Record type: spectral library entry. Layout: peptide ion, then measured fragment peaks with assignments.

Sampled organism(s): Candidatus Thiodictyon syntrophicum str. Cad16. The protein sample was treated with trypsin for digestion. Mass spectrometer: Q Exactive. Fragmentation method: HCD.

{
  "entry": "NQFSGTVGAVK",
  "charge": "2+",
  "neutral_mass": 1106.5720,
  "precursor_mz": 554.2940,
  "ms2": [[120.081,22,"imm. F"],[129.102,5,"y1-H2O"],[130.086,7,"y1-NH3"],[132.077,50],[147.113,26,"y1"],[175.120,5],[198.087,7],[209.056,30],[226.082,56,"b2-NH3"],[243.109,54,"b2"],[246.181,8,"y2"],[266.113,26],[286.118,5],[290.450,5],[314.113,5],[317.217,7,"y3"],[327.146,7],[360.199,9],[374.240,38,"y4"],[390.177,10,"b3"],[415.162,7],[455.224,11],[460.217,8],[473.307,12,"y5"],[488.268,12,"y10-H2O^2"],[507.266,20],[528.758,7],[536.776,19],[574.359,7,"y6"],[622.293,10],[631.377,37,"y7"],[685.197,7],[701.355,7],[718.407,75,"y8"],[751.337,10],[761.694,6],[859.263,6],[865.478,100,"y9"],[908.935,7],[949.315,6]]
}
ID confidence: 99%

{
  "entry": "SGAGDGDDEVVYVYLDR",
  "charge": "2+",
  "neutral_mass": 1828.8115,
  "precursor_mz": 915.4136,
  "ms2": [[145.061,9,"b2"],[159.092,6],[175.119,41,"y1"],[183.150,6],[211.144,15],[242.114,7],[282.145,9],[301.114,6,"internal GAGD"],[347.156,9],[377.218,7],[388.146,8,"b5"],[389.250,18],[403.230,23,"y3"],[466.265,6],[500.236,7],[534.258,6],[566.293,68,"y4"],[591.808,29],[662.348,22],[665.363,37,"y5"],[809.414,9],[828.426,88,"y6"],[858.392,7],[885.318,9,"b10-H2O"],[903.332,7,"b10"],[927.494,100,"y7"],[939.459,15],[1026.556,40,"y8"],[1053.488,27],[1155.603,19,"y9"],[1182.612,54],[1216.554,54],[1270.639,36,"y10"],[1345.597,21],[1385.665,8,"y11"],[1416.628,22],[1442.678,30,"y12"],[1517.687,16],[1614.761,6],[1618.717,19]]
}
ID confidence: 99%

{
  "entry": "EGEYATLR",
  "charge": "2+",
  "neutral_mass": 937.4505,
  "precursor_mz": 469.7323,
  "ms2": [[120.081,6],[130.050,13],[136.071,2],[136.076,98,"imm. Y"],[136.081,2],[141.066,8],[156.114,2],[158.093,6,"y1-NH3"],[169.061,25,"b2-H2O"],[175.119,36,"y1"],[187.072,9,"b2"],[187.144,3,"internal TL-CO"],[207.113,9],[215.140,3,"internal TL"],[240.135,7],[247.108,16],[265.119,2,"internal EY-CO"],[270.109,8],[271.177,3,"y2-NH3"],[288.203,19,"y2"],[293.114,5,"internal EY"],[298.104,17,"b3-H2O"],[316.115,3,"b3"],[318.146,3],[345.226,2],[388.231,10],[389.252,74,"y3"],[415.162,18],[425.249,2],[433.172,6],[442.278,13,"y4-H2O"],[460.289,100,"y4"],[461.168,7,"b4-H2O"],[517.276,11],[605.340,2,"y5-H2O"],[623.353,66,"y5"],[680.338,13],[734.385,3,"y6-H2O"],[752.399,9,"y6"],[809.416,11,"y7"]]
}
ID confidence: 99%